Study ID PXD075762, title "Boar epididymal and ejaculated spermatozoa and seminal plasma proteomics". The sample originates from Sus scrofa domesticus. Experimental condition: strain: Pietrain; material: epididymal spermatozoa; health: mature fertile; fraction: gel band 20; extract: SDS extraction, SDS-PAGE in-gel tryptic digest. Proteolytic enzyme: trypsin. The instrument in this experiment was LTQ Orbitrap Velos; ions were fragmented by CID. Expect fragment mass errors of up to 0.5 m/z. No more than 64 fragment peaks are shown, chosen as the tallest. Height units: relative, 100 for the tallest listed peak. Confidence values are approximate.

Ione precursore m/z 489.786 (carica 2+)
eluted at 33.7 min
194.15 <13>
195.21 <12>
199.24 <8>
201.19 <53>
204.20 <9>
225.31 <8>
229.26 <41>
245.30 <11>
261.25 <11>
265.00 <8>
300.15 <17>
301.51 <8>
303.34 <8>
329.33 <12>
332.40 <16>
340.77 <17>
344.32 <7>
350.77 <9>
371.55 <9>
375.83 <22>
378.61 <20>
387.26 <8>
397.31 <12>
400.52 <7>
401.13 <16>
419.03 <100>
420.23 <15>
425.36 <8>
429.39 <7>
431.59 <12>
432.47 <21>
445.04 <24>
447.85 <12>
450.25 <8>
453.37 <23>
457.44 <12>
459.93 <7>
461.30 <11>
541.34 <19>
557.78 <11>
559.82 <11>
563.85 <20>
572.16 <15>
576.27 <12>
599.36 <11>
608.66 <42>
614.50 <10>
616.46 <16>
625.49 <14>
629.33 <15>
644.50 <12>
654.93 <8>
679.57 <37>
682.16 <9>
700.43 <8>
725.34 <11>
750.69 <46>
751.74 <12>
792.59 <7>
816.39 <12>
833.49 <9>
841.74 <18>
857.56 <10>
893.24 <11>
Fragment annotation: 332.40 y2, 608.66 y4, 679.57 y5, 750.69 y6, 432.47 y7²⁺, 229.26 b2, 300.15 b3, 201.19 a2, 751.74 y6 M+1
Ranked matches: {"DIAAYIK(cam)K": "about even", "DIAAYIKK(cam)": "less likely"}
The doubt is over which residue is modified.
Observed mass: 977.557 Da